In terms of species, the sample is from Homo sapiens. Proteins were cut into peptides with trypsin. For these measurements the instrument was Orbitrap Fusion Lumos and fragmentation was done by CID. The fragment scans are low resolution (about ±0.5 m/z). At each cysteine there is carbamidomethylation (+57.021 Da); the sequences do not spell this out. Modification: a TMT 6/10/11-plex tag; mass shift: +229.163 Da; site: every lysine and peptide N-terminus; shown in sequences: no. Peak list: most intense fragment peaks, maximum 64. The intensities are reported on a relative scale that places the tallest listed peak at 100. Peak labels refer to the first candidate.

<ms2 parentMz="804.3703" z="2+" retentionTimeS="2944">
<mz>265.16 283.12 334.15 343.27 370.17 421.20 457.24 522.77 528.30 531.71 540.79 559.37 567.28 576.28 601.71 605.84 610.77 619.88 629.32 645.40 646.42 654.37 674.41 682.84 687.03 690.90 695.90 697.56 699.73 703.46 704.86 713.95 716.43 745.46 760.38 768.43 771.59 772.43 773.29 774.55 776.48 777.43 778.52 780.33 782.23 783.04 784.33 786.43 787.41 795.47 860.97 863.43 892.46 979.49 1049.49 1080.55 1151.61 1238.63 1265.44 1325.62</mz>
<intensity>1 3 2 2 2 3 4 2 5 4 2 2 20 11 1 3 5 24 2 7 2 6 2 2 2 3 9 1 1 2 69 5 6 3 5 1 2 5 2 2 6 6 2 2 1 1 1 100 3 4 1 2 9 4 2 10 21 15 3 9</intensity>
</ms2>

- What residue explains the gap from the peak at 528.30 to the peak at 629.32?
  The residue mass of threonine (T) is 101.05, which matches the gap of 101.02.

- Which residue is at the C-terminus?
  The residue is tyrosine (Y).

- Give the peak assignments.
  y2 (283.12), y3 (370.17), y4 (457.24), y5 (528.30), y6 (629.32), y7 (716.43), y8 (863.43), y10 (1049.49), y12 (1265.44), b1 (343.27), b3 (559.37), b4 (674.41), b5 (745.46), b6 (892.46), b7 (979.49), b8 (1080.55), b9 (1151.61), b10 (1238.63), b11 (1325.62), precursor-H2O^2 (795.47)

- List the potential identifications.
  ISEDAM[Oxidation]STASSTY, secure, 99%